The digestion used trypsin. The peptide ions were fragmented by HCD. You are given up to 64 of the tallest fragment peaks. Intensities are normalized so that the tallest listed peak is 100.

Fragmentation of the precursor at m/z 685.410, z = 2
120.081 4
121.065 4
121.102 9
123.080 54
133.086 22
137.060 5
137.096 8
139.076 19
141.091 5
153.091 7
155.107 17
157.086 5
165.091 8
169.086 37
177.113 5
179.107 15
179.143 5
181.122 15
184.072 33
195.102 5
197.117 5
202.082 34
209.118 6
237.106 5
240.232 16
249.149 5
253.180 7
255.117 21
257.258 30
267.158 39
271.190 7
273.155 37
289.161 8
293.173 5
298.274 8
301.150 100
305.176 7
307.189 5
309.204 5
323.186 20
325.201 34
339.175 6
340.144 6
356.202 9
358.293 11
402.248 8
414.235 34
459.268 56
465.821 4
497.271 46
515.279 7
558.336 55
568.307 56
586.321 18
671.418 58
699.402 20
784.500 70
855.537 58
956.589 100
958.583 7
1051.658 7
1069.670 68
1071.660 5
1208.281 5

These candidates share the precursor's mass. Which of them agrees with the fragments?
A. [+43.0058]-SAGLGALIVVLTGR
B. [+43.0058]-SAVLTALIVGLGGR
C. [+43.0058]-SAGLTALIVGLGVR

Selected: B, [+43.0058]-SAVLTALIVGLGGR. b and y ions with a match: 1 for A, 15 for B and 1 for C.

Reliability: confident, 99%
Fragment assignments: b2-H2O 184.072, b2 202.082, a3 273.155, y3 289.161, b3 301.150, y4 402.248, b4 414.235, y5 459.268, b5-H2O 497.271, b5 515.279, y6 558.336, b6-H2O 568.307, b6 586.321, y7 671.418, b7 699.402, y8 784.500, y9 855.537, y10 956.589, y11-H2O 1051.658, y11 1069.670